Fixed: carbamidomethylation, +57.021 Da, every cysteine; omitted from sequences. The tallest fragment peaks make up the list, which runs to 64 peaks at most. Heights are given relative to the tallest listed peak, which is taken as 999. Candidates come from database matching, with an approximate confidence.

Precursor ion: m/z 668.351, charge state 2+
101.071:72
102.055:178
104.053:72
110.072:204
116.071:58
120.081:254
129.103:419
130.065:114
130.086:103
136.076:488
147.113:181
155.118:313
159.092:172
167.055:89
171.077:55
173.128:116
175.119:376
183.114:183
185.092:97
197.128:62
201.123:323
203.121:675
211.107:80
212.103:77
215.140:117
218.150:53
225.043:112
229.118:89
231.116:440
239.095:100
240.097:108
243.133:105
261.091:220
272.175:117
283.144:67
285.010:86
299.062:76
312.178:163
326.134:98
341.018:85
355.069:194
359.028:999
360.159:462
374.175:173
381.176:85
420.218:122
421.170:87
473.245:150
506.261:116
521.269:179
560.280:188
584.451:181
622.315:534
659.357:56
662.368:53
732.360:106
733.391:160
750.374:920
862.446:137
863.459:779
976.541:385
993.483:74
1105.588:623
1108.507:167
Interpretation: VMELLQTTSSAR - 0.99
Calculated mass: 1334.6864 Da | Matched intensity: 49% | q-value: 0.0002 | Taxon: Trypanosoma brucei | Measured neutral mass: 1334.687 Da
Peak annotations: 750.37 = y7 | 863.46 = y8 | 203.12 = a2 | 1105.59 = y10 | 622.32 = y6 | 360.16 = b3 | 231.12 = b2 | 976.54 = y9 | 175.12 = y1 | 261.09 = int. ME | 521.27 = y5 | 102.06 = Imm-E | 374.18 = int. MEL | 473.25 = b4 | 420.22 = y4 | 215.14 = int. EL-CO | 732.36 = y7-H2O | 243.13 = int. EL | 101.07 = Imm-Q | 104.05 = Imm-M

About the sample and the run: The biological source of the sample is Trypanosoma brucei. Experimental condition: material: cells; time: bloodstream form. Protein digestion was performed with trypsin. The data come from Q Exactive. These are deconvoluted peaks, so an ion of higher charge, the precursor included, can appear at its 1+ m/z.